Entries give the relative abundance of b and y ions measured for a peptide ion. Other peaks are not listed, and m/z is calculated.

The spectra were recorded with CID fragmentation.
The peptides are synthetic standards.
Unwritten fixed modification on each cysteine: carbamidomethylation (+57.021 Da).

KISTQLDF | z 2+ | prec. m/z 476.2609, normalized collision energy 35
BEGIN PEAKS
mz=166.086 intensity=44 label=y1+
mz=242.186 intensity=8 label=b2+
mz=279.666 intensity=2 label=b5++
mz=281.113 intensity=44 label=y2+
mz=329.218 intensity=9 label=b3+
mz=336.208 intensity=2 label=b6++
mz=394.197 intensity=38 label=y3+
mz=430.266 intensity=8 label=b4+
mz=522.256 intensity=7 label=y4+
mz=558.325 intensity=24 label=b5+
mz=623.304 intensity=8 label=y5+
mz=671.409 intensity=55 label=b6+
mz=710.336 intensity=11 label=y6+
mz=786.436 intensity=100 label=b7+
END PEAKS

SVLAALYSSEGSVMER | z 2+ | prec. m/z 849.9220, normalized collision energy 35
BEGIN PEAKS
mz=300.192 intensity=3 label=b3+
mz=304.162 intensity=13 label=y2+
mz=371.229 intensity=8 label=b4+
mz=435.202 intensity=88 label=y3+
mz=442.266 intensity=7 label=b5+
mz=447.703 intensity=2 label=y8++
mz=491.219 intensity=2 label=y9++
mz=534.270 intensity=29 label=y4+
mz=555.350 intensity=23 label=b6+
mz=572.751 intensity=3 label=y10++
mz=621.302 intensity=43 label=y5+
mz=629.293 intensity=5 label=y11++
mz=664.811 intensity=4 label=y12++
mz=678.324 intensity=100 label=y6+
mz=700.330 intensity=33 label=y13++
mz=718.413 intensity=59 label=b7+
mz=756.872 intensity=22 label=y14++
mz=805.445 intensity=39 label=b8+
mz=806.406 intensity=30 label=y15++
mz=807.367 intensity=54 label=y7+
mz=892.477 intensity=6 label=b9+
mz=894.399 intensity=65 label=y8+
mz=981.431 intensity=99 label=y9+
mz=1021.520 intensity=21 label=b10+
mz=1078.542 intensity=32 label=b11+
mz=1144.494 intensity=87 label=y10+
mz=1165.573 intensity=21 label=b12+
mz=1257.578 intensity=30 label=y11+
mz=1264.642 intensity=34 label=b13+
mz=1328.615 intensity=13 label=y12+
mz=1395.682 intensity=16 label=b14+
mz=1399.652 intensity=7 label=y13+
mz=1512.736 intensity=2 label=y14+
mz=1524.725 intensity=16 label=b15+
END PEAKS

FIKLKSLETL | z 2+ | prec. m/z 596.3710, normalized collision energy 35
BEGIN PEAKS
mz=233.150 intensity=67 label=y2+
mz=261.160 intensity=19 label=b2+
mz=362.192 intensity=4 label=y3+
mz=389.255 intensity=9 label=b3+
mz=466.295 intensity=100 label=y8++
mz=480.300 intensity=9 label=b8++
mz=502.339 intensity=33 label=b4+
mz=522.837 intensity=13 label=y9++
mz=530.824 intensity=44 label=b9++
mz=562.308 intensity=7 label=y5+
mz=630.434 intensity=13 label=b5+
mz=690.403 intensity=36 label=y6+
mz=717.466 intensity=3 label=b6+
mz=803.487 intensity=62 label=y7+
mz=830.550 intensity=14 label=b7+
mz=931.582 intensity=75 label=y8+
mz=959.592 intensity=34 label=b8+
mz=1060.640 intensity=3 label=b9+
END PEAKS

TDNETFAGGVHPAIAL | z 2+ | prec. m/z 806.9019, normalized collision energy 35
BEGIN PEAKS
mz=460.167 intensity=10 label=b4+
mz=484.313 intensity=14 label=y5+
mz=561.215 intensity=12 label=b5+
mz=565.249 intensity=7 label=b11++
mz=613.775 intensity=7 label=b12++
mz=621.372 intensity=45 label=y6+
mz=641.843 intensity=2 label=y13++
mz=649.294 intensity=7 label=b13++
mz=698.865 intensity=21 label=y14++
mz=705.836 intensity=57 label=b14++
mz=708.284 intensity=19 label=b6+
mz=720.440 intensity=12 label=y7+
mz=741.355 intensity=100 label=b15++
mz=756.378 intensity=2 label=y15++
mz=777.462 intensity=29 label=y8+
mz=779.321 intensity=29 label=b7+
mz=834.483 intensity=90 label=y9+
mz=836.342 intensity=7 label=b8+
mz=893.364 intensity=5 label=b9+
mz=905.520 intensity=74 label=y10+
mz=992.432 intensity=29 label=b10+
mz=1052.589 intensity=48 label=y11+
mz=1129.491 intensity=26 label=b11+
mz=1153.636 intensity=31 label=y12+
mz=1282.679 intensity=7 label=y13+
mz=1297.581 intensity=7 label=b13+
mz=1410.665 intensity=7 label=b14+
END PEAKS

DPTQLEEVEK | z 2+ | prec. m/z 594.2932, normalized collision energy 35
BEGIN PEAKS
mz=213.087 intensity=5 label=b2+
mz=276.155 intensity=7 label=y2+
mz=314.135 intensity=13 label=b3+
mz=375.224 intensity=9 label=y3+
mz=437.729 intensity=2 label=y7++
mz=442.193 intensity=19 label=b4+
mz=488.253 intensity=35 label=y8++
mz=504.266 intensity=18 label=y4+
mz=536.780 intensity=34 label=y9++
mz=555.277 intensity=26 label=b5+
mz=633.309 intensity=55 label=y5+
mz=684.320 intensity=11 label=b6+
mz=746.393 intensity=100 label=y6+
mz=813.362 intensity=8 label=b7+
mz=874.452 intensity=35 label=y7+
mz=912.431 intensity=10 label=b8+
mz=975.499 intensity=20 label=y8+
mz=1041.474 intensity=11 label=b9+
END PEAKS

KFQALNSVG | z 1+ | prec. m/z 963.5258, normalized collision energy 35
BEGIN PEAKS
mz=276.171 intensity=1 label=b2+
mz=404.229 intensity=2 label=b3+
mz=475.266 intensity=3 label=b4+
mz=560.304 intensity=4 label=y6+
mz=588.350 intensity=23 label=b5+
mz=688.362 intensity=4 label=y7+
mz=702.393 intensity=13 label=b6+
mz=789.425 intensity=15 label=b7+
mz=835.431 intensity=6 label=y8+
mz=888.494 intensity=100 label=b8+
END PEAKS

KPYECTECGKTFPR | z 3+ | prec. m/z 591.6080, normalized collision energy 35
BEGIN PEAKS
mz=226.155 intensity=3 label=b2+
mz=272.172 intensity=3 label=y2+
mz=353.206 intensity=2 label=y6++
mz=390.173 intensity=2 label=b6++
mz=419.240 intensity=5 label=y3+
mz=433.221 intensity=14 label=y7++
mz=518.261 intensity=2 label=b4+
mz=520.288 intensity=17 label=y4+
mz=534.710 intensity=1 label=b8++
mz=627.268 intensity=1 label=b10++
mz=628.282 intensity=10 label=y10++
mz=648.383 intensity=2 label=y5+
mz=678.292 intensity=3 label=b5+
mz=692.803 intensity=22 label=y11++
mz=705.404 intensity=6 label=y6+
mz=751.326 intensity=2 label=b12++
mz=774.334 intensity=28 label=y12++
mz=779.339 intensity=2 label=b6+
mz=822.861 intensity=100 label=y13++
mz=865.435 intensity=5 label=y7+
mz=908.382 intensity=6 label=b7+
mz=994.477 intensity=1 label=y8+
mz=1068.412 intensity=2 label=b8+
mz=1125.434 intensity=2 label=b9+
END PEAKS

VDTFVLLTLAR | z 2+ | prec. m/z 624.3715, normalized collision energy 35
BEGIN PEAKS
mz=215.103 intensity=9 label=b2+
mz=316.150 intensity=9 label=b3+
mz=460.288 intensity=100 label=y4+
mz=463.219 intensity=18 label=b4+
mz=517.324 intensity=5 label=y9++
mz=562.287 intensity=55 label=b5+
mz=573.372 intensity=68 label=y5+
mz=574.837 intensity=27 label=y10++
mz=675.371 intensity=55 label=b6+
mz=686.456 intensity=73 label=y6+
mz=785.524 intensity=27 label=y7+
mz=788.455 intensity=95 label=b7+
mz=932.593 intensity=9 label=y8+
mz=1033.641 intensity=9 label=y9+
END PEAKS

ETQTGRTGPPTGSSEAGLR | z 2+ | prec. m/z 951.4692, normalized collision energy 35
BEGIN PEAKS
mz=416.262 intensity=18 label=y4+
mz=536.275 intensity=1 label=y11++
mz=545.304 intensity=3 label=y5+
mz=632.336 intensity=3 label=y6+
mz=673.326 intensity=8 label=b6+
mz=693.360 intensity=1 label=y14++
mz=719.368 intensity=3 label=y7+
mz=721.871 intensity=4 label=y15++
mz=743.842 intensity=3 label=b15++
mz=772.395 intensity=3 label=y16++
mz=774.374 intensity=4 label=b7+
mz=776.390 intensity=8 label=y8+
mz=779.361 intensity=3 label=b16++
mz=831.396 intensity=9 label=b8+
mz=836.424 intensity=3 label=y17++
mz=877.437 intensity=7 label=y9+
mz=886.948 intensity=100 label=y18++
mz=928.448 intensity=4 label=b9+
mz=974.490 intensity=5 label=y10+
mz=1071.543 intensity=24 label=y11+
mz=1126.549 intensity=4 label=b11+
mz=1128.564 intensity=28 label=y12+
mz=1229.612 intensity=20 label=y13+
mz=1270.602 intensity=3 label=b13+
mz=1357.634 intensity=7 label=b14+
mz=1486.677 intensity=22 label=b15+
mz=1557.714 intensity=4 label=b16+
mz=1614.735 intensity=3 label=b17+
mz=1727.819 intensity=12 label=b18+
END PEAKS

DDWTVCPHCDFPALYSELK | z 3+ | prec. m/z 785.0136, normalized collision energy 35
BEGIN PEAKS
mz=260.197 intensity=3 label=y2+
mz=389.239 intensity=2 label=y3+
mz=412.232 intensity=2 label=y7++
mz=417.140 intensity=9 label=b3+
mz=460.758 intensity=12 label=y8++
mz=476.271 intensity=4 label=y4+
mz=518.188 intensity=12 label=b4+
mz=534.292 intensity=2 label=y9++
mz=586.218 intensity=2 label=b9++
mz=591.806 intensity=5 label=y10++
mz=617.257 intensity=11 label=b5+
mz=639.335 intensity=13 label=y5+
mz=671.821 intensity=9 label=y11++
mz=717.266 intensity=5 label=b11++
mz=740.350 intensity=44 label=y12++
mz=752.419 intensity=6 label=y6+
mz=765.792 intensity=13 label=b12++
mz=777.287 intensity=28 label=b6+
mz=788.877 intensity=4 label=y13++
mz=801.311 intensity=2 label=b13++
mz=823.456 intensity=6 label=y7+
mz=857.853 intensity=5 label=b14++
mz=868.892 intensity=100 label=y14++
mz=874.340 intensity=4 label=b7+
mz=918.426 intensity=58 label=y15++
mz=920.509 intensity=15 label=y8+
mz=939.385 intensity=4 label=b15++
mz=968.950 intensity=85 label=y16++
mz=1047.422 intensity=3 label=b17++
mz=1061.990 intensity=17 label=y17++
mz=1067.577 intensity=5 label=y9+
mz=1103.964 intensity=11 label=b18++
mz=1119.503 intensity=1 label=y18++
mz=1182.604 intensity=2 label=y10+
mz=1342.635 intensity=3 label=y11+
mz=1433.525 intensity=3 label=b11+
END PEAKS

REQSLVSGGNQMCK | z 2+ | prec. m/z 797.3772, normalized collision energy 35
BEGIN PEAKS
mz=286.151 intensity=5 label=b2+
mz=307.143 intensity=19 label=y2+
mz=397.668 intensity=2 label=y7++
mz=414.210 intensity=7 label=b3+
mz=429.227 intensity=2 label=b8++
mz=438.184 intensity=14 label=y3+
mz=457.738 intensity=2 label=b9++
mz=501.242 intensity=7 label=b4+
mz=514.760 intensity=5 label=b10++
mz=547.260 intensity=2 label=y10++
mz=566.242 intensity=5 label=y4+
mz=578.789 intensity=14 label=b11++
mz=614.326 intensity=35 label=b5+
mz=644.309 intensity=19 label=b12++
mz=654.805 intensity=5 label=y12++
mz=680.285 intensity=12 label=y5+
mz=713.394 intensity=100 label=b6+
mz=719.327 intensity=5 label=y13++
mz=724.324 intensity=12 label=b13++
mz=737.307 intensity=7 label=y6+
mz=857.448 intensity=16 label=b8+
mz=881.360 intensity=70 label=y8+
mz=914.469 intensity=14 label=b9+
mz=980.429 intensity=23 label=y9+
mz=1028.512 intensity=21 label=b10+
mz=1093.513 intensity=7 label=y10+
mz=1156.571 intensity=33 label=b11+
mz=1180.545 intensity=5 label=y11+
mz=1287.611 intensity=56 label=b12+
mz=1308.604 intensity=2 label=y12+
mz=1437.646 intensity=2 label=y13+
mz=1447.642 intensity=19 label=b13+
END PEAKS

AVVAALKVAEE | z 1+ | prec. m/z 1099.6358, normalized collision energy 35
BEGIN PEAKS
mz=341.218 intensity=3 label=b4+
mz=412.255 intensity=14 label=b5+
mz=525.340 intensity=34 label=b6+
mz=575.304 intensity=11 label=y5+
mz=653.434 intensity=15 label=b7+
mz=688.388 intensity=7 label=y6+
mz=752.503 intensity=100 label=b8+
mz=759.425 intensity=4 label=y7+
mz=823.540 intensity=50 label=b9+
mz=830.462 intensity=5 label=y8+
mz=929.530 intensity=3 label=y9+
mz=952.583 intensity=72 label=b10+
END PEAKS

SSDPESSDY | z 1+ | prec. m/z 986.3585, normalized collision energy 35
BEGIN PEAKS
mz=471.172 intensity=3 label=y4+
mz=516.194 intensity=39 label=b5+
mz=603.226 intensity=20 label=b6+
mz=690.258 intensity=49 label=b7+
mz=697.268 intensity=100 label=y6+
mz=805.285 intensity=71 label=b8+
mz=812.294 intensity=24 label=y7+
END PEAKS